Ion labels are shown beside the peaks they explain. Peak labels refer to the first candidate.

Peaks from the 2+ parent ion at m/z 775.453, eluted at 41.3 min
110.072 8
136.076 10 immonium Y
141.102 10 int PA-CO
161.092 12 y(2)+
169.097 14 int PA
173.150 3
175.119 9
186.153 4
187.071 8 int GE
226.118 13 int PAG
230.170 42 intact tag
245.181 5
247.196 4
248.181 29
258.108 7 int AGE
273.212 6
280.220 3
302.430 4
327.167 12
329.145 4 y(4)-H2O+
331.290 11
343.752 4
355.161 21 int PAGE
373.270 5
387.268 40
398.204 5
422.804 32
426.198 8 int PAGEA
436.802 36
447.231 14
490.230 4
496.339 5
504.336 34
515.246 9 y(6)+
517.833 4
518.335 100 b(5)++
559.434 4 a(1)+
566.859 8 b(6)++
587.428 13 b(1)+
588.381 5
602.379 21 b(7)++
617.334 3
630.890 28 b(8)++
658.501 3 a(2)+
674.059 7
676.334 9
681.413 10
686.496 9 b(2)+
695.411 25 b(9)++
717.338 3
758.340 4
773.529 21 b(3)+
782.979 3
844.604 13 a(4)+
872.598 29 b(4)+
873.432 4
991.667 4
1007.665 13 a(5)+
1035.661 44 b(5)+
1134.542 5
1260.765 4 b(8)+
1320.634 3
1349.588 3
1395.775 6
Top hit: (tmt)-K(tmt)VSVYPAGEAA
Estimated confidence: 99%
Modified residues: a TMT 6/10/11-plex tag on the N-terminus and a TMT 6/10/11-plex tag on K1
Chemical formula: C65[13C]8H118N14[15N]2O20
Theoretical neutral mass: 1548.8917 Da
Intensity explained: 59%
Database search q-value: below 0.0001
Taxon: Synechococcus elongatus
Neutral mass: 1548.891 Da

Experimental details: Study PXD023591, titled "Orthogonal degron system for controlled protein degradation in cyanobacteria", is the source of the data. Organism(s): Synechococcus elongatus PCC 7942 = FACHB-805. Conditions of this sample: strain: PCC 7942; method: TMT labelling, nanoLC-MS/MS Q Exactive HF-X, HCD DDA; mixed conditions: uninduced, 2 h induced, 4 h induced degron system (3 replicates each). enzyme=trypsin.